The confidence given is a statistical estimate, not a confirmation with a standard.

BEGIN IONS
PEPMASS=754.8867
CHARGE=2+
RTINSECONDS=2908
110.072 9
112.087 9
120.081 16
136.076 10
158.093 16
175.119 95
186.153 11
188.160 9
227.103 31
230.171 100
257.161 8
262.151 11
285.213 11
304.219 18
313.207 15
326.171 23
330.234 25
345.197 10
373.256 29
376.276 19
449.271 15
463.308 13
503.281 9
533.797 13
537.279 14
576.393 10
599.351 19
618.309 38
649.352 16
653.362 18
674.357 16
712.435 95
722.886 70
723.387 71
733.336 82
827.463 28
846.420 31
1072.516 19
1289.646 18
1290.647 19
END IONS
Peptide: [TMT6plex]-M[Oxidation]W[Trp->Kynurenin]DDLPEVVR
Chance of being right: 0.90
Calculated monoisotopic mass: 1507.7544 Da
Mass error: +3.0 ppm
Share of listed intensity explained: 68%
Bond coverage: 5 of 9
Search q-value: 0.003
Source protein: D-beta-hydroxybutyrate dehydrogenase, mitochondrial (Bdh1, Q80XN0)
Species: Mus musculus
Observed mass: 1507.759 Da
Order not shown by the fragments: M1-D3, P6-E7
Peak annotations: 112.087 is immonium R-NH3, 158.093 is y1-NH3+, 175.119 is y1+, 230.171 is whole tag, 257.161 is y2-NH3+, 326.171 is int DLP, 373.256 is y3+, 503.281 is b2-CH4SO+, 599.351 is y5+, 618.309 is b3-CH4SO+, 712.435 is y6+, 722.886 is precursor-CH4SO++, 723.387 is precursor-CH4SO++ isotope, 733.336 is b4-CH4SO+, 827.463 is y7+, 846.420 is b5-CH4SO+, 1072.516 is b7-CH4SO+

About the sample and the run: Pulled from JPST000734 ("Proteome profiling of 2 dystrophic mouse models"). The sample material stems from Mus musculus. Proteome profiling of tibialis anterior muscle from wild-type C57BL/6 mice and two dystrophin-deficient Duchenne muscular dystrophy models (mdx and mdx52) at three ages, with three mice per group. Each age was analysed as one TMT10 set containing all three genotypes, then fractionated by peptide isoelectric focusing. Sample details: strain: C57BL/6 background; material: tibialis anterior muscle; health: mixed: healthy and Duchenne muscular dystrophy models; multiplexed genotypes: wild type, mdx, mdx52 (3 mice each); fraction: IEF fraction 18. The proteins had been digested by trypsin. Spectra from Q Exactive, fragmentation method HCD.